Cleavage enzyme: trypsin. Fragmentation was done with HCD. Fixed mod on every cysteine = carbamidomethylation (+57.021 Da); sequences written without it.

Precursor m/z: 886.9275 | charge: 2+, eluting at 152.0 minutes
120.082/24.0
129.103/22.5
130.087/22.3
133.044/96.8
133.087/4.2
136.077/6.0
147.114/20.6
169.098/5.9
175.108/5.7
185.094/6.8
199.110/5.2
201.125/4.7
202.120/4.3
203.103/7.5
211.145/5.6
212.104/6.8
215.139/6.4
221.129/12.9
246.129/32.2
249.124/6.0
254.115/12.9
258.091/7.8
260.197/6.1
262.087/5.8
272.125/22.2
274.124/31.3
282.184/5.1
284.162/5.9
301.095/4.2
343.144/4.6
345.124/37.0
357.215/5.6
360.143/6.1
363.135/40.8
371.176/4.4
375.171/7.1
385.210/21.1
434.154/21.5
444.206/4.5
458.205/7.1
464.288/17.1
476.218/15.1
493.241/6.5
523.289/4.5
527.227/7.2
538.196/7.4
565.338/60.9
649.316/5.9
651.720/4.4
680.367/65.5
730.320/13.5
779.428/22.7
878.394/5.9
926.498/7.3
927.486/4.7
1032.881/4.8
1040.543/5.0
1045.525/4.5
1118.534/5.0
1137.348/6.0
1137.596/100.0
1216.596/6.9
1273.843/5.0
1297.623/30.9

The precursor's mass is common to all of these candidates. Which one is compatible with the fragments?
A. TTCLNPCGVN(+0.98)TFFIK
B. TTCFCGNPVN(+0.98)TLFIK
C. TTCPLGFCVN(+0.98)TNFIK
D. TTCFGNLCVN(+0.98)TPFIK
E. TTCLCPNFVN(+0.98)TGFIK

Selected: E, TTCLCPNFVN(+0.98)TGFIK.

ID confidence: firm
Interpreted peaks:
1137.596,y10
133.044,imm C(cam)
680.367,y6
565.338,y5
363.135,b3
345.124,b3-H2O
246.129,int. CL-CO
274.124,int. CL
1297.623,y11
120.082,imm F
779.428,y7
129.103,y1-H2O
130.087,y1-NH3
434.154,int. CLC
147.114,y1
464.288,y4
476.218,b4
258.091,int. CP
203.103,b2
926.498,y8
375.171,int. TCL
458.205,b4-H2O
185.094,b2-H2O
212.104,int. PN
260.197,y2
649.316,y11++
262.087,int. TC
175.108,a2
1040.543,y9
371.176,int. LCP